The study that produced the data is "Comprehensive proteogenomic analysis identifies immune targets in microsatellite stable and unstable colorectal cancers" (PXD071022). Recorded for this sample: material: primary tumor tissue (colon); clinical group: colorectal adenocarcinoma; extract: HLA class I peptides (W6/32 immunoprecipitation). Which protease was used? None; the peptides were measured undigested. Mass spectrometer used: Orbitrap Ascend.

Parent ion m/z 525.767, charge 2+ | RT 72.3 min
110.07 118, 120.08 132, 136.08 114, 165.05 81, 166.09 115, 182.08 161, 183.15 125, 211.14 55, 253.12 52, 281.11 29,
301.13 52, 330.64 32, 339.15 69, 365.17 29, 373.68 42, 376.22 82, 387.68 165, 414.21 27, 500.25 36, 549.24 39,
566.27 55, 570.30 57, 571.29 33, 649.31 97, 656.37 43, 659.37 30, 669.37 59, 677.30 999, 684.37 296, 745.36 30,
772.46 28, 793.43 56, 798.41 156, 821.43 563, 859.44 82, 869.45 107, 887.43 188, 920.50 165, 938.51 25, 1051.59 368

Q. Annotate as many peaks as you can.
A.
182.08: y1
798.41: b7
110.07: imm H
136.08: imm Y
869.45: b8
669.37: b6
570.30: b5
253.12: y2
301.13: b2
414.21: b3

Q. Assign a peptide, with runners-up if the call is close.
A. YHLGVVEAY
Chance of being right: 99%
Other candidates: -
Probable co-eluting peptide: RLDDAIHVL/2 at m/z 526.30, with b4 500.25, b6 684.37, b7 821.43, b8 920.50